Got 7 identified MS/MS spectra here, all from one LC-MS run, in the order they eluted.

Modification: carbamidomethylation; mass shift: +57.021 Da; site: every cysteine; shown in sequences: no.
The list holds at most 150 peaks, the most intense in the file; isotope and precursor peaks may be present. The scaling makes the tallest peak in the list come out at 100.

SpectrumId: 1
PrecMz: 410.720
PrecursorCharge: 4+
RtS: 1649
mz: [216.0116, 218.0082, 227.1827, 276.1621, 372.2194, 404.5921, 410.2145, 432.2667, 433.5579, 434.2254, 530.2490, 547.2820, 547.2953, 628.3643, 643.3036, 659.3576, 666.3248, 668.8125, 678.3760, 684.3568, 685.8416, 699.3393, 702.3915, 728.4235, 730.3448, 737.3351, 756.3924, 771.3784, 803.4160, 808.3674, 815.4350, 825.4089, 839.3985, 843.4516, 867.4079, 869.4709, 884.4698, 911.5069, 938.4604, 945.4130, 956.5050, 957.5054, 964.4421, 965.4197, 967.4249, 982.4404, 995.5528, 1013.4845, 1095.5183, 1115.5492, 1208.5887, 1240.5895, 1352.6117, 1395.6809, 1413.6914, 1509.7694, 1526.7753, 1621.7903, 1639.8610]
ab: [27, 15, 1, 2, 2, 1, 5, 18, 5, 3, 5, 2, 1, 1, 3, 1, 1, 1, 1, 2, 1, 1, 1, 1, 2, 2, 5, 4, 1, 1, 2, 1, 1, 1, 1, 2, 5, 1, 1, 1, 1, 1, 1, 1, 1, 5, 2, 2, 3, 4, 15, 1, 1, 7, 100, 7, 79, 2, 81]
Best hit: LIDREEISHDTRR
Estimated probability: 99%
Close rivals: none in contention
Stretches of unproven order: R4-E6, T11-R13
Fragment assignments: 432.2667 y3 | 547.2953 y4 | 684.3568 y5 | 771.3784 y6 | 884.4698 y7 | 433.5579 y10+++ | 1413.6914 y11 | 1526.7753 y12 | 756.3924 b6 | 869.4709 b7 | 956.5050 b8 | 547.2820 b9++ | 1208.5887 b10 | 434.2254 y7-NH3++ | 1395.6809 y11-H2O | 1509.7694 y12-NH3 | 1639.8610 precursor

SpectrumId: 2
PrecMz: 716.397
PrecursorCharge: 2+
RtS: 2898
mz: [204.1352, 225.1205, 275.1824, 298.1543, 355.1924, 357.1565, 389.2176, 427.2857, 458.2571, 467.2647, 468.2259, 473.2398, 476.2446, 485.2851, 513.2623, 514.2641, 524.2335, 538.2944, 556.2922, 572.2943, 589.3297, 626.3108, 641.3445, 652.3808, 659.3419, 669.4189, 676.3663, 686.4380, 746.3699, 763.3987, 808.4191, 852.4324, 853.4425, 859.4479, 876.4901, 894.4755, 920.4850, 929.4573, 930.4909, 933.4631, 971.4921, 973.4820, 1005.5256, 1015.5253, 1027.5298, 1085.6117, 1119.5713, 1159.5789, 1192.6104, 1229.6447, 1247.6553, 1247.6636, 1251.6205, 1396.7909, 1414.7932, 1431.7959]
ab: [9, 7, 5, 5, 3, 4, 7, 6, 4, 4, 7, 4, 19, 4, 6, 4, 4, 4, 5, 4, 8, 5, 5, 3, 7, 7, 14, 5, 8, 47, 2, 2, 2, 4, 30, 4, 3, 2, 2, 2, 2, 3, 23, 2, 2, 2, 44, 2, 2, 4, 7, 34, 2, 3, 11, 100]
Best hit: AIKNEISSLSNAGK
Estimated probability: 99%
Close rivals: none in contention
Stretches of unproven order: A1-I2, N11-A12, G13-K14
Fragment assignments: 204.1352 y2 | 389.2176 y4 | 476.2446 y5 | 589.3297 y6 | 676.3663 y7 | 763.3987 y8 | 876.4901 y9 | 1005.5256 y10 | 1119.5713 y11 | 1247.6553 y12 | 659.3419 y7-NH3 | 746.3699 y8-NH3 | 859.4479 y9-NH3 | 1229.6447 y12-H2O | 538.2944 b5-H2O | 1431.7959 precursor

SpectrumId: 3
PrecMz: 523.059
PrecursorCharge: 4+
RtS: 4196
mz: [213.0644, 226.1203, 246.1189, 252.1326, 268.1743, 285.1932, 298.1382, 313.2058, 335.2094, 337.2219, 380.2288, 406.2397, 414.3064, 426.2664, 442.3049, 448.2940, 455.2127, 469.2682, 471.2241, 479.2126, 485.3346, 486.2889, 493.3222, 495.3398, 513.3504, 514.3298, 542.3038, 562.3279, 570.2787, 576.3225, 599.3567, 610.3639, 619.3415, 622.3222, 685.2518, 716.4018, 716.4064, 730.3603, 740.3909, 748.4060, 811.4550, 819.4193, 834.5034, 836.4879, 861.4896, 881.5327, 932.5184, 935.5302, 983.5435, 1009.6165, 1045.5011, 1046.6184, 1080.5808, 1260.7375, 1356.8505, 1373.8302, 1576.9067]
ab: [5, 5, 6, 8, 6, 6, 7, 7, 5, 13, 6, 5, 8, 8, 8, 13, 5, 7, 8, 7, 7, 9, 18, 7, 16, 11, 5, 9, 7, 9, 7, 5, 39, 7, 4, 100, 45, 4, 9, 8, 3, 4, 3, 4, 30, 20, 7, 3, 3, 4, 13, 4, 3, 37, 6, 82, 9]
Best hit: KLTVAPEAAKPPGIPGASSAVK
Estimated probability: 90%
Close rivals: none in contention
Stretches of unproven order: K1-V4, P6-A9, P12-G13, A17-K22
Fragment assignments: 562.3279 y6 | 619.3415 y7 | 716.4018 y8 | 983.5435 y11 | 1576.9067 y17 | 442.3049 b4 | 513.3504 b5 | 881.5327 b9 | 1009.6165 b10 | 1260.7375 b13 | 1373.8302 b14 | 811.4550 y9-H2O | 406.2397 y9-H2O++ | 495.3398 b5-H2O | 226.1203 PGA internal | 471.2241 PGASSA internal

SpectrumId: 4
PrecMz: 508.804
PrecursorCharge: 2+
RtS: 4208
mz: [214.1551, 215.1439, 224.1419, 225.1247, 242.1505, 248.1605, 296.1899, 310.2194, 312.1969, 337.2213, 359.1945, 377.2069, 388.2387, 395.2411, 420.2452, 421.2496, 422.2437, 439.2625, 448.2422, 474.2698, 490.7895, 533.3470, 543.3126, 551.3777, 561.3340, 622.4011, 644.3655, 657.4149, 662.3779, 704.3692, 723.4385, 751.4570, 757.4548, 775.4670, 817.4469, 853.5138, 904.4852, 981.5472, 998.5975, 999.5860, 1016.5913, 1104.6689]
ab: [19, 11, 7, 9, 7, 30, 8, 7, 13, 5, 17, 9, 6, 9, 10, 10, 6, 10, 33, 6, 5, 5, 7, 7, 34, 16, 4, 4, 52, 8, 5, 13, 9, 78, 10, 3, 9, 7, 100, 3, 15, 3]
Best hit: QILTLAETK
Estimated probability: 99%
Close rivals: none in contention
Stretches of unproven order: Q1-I2, T8-K9
Fragment assignments: 248.1605 y2 | 377.2069 y3 | 448.2422 y4 | 561.3340 y5 | 662.3779 y6 | 775.4670 y7 | 388.2387 y7++ | 242.1505 b2 | 359.1945 y3-H2O | 543.3126 y5-H2O | 644.3655 y6-H2O | 757.4548 y7-H2O | 224.1419 b2-H2O | 225.1247 b2-NH3 | 337.2213 b3-H2O | 439.2625 b4-NH3 | 622.4011 b6-H2O | 751.4570 b7-H2O | 214.1551 a2

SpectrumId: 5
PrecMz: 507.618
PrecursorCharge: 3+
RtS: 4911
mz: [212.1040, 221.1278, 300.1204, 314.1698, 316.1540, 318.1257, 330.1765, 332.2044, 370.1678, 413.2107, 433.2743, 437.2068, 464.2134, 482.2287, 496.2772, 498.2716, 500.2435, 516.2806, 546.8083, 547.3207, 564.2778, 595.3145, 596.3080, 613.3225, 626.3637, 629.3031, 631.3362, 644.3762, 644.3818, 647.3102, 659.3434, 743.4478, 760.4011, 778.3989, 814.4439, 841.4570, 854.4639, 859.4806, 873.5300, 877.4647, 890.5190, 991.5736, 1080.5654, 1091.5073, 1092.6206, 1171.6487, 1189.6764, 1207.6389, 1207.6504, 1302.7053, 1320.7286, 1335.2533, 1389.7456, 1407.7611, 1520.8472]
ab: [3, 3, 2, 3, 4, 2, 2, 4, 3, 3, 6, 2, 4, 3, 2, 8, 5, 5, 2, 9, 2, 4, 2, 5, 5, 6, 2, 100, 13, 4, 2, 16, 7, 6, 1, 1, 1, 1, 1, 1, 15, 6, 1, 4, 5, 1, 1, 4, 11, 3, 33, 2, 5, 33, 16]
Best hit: LSLDTTFVPNTGKK
Estimated probability: 99%
Close rivals: none in contention
Stretches of unproven order: T11-K14
Fragment assignments: 433.2743 y4 | 547.3207 y5 | 644.3762 y6 | 743.4478 y7 | 890.5190 y8 | 991.5736 y9 | 496.2772 y9++ | 1092.6206 y10 | 546.8083 y10++ | 1207.6389 y11 | 1320.7286 y12 | 1407.7611 y13 | 631.3362 b6 | 778.3989 b7 | 877.4647 b8 | 626.3637 y6-H2O | 595.3145 y11-H2O++ | 1302.7053 y12-H2O | 1389.7456 y13-H2O | 613.3225 b6-H2O | 760.4011 b7-H2O | 1520.8472 precursor | 212.1040 PN internal | 316.1540 SLD internal | 498.2716 PNTGK internal

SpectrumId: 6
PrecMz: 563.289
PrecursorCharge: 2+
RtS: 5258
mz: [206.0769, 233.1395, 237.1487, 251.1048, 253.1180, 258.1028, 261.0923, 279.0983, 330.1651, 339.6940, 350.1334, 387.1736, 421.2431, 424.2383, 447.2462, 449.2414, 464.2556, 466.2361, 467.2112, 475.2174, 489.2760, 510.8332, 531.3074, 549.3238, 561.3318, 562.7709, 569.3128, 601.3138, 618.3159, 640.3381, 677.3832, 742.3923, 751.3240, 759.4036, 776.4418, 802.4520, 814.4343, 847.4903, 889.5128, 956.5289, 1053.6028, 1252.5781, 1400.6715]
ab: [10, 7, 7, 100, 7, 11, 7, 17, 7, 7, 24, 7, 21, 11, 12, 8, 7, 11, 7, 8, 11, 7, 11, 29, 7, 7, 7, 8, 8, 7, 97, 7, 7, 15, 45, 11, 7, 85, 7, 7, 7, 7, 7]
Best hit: DYAVQQFVR
Estimated probability: 99%
Close rivals: none in contention
Stretches of unproven order: D1-Y2, Q6-R9
Fragment assignments: 549.3238 y4 | 677.3832 y5 | 776.4418 y6 | 847.4903 y7 | 424.2383 y7++ | 279.0983 b2 | 350.1334 b3 | 531.3074 y4-H2O | 759.4036 y6-NH3 | 261.0923 b2-H2O | 251.1048 a2

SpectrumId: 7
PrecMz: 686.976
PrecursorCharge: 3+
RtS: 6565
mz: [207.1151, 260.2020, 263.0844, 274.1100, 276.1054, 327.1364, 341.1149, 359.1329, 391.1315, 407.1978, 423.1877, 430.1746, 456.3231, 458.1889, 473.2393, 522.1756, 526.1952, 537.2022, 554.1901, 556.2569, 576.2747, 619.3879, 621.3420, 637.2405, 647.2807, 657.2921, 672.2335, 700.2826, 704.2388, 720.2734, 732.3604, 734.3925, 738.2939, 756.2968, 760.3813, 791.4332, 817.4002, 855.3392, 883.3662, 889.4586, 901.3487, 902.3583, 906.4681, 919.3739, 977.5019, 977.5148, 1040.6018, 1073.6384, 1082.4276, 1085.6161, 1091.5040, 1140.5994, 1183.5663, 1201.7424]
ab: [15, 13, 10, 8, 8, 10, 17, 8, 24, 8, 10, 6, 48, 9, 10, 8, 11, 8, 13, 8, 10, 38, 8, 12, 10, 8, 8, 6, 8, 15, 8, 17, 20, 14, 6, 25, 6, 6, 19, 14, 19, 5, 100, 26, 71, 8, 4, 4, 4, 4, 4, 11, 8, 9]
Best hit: DM[Oxidation]QYTTYYADGDYPVIK
Estimated probability: 99%
Close rivals: none in contention
Stretches of unproven order: D1-Q3, G11-D12, P14-V15, I16-K17
Fragment assignments: 260.2020 y2 | 456.3231 y4 | 619.3879 y5 | 791.4332 y7 | 906.4681 y8 | 977.5019 y9 | 391.1315 b3 | 554.1901 b4 | 756.2968 b6 | 919.3739 b7 | 1082.4276 b8 | 637.2405 b5-H2O | 738.2939 b6-H2O | 901.3487 b7-H2O | 276.1054 M[Oxidation]Q internal | 327.1364 YY internal | 902.3583 b7-H2O isotope

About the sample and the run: Species sampled: Xenopus laevis. Formaldehyde cross-linked nuclei, sonication, immunoprecipitation with anti-Plk1 or pre-immune serum on protein A Sepharose, short SDS-PAGE, in-gel trypsin digestion; nanoRSLC C18 75 cm, 180 min gradient, TripleTOF 4600, DDA top 20 CID. Sample conditions: material: chromatin immunoprecipitate from sperm nuclei replicated in egg extract; extract: formaldehyde cross-linked chromatin immunoprecipitation, in-gel tryptic digest. Proteins were proteolysed with trypsin. Note that the instrument was TripleTOF 4600.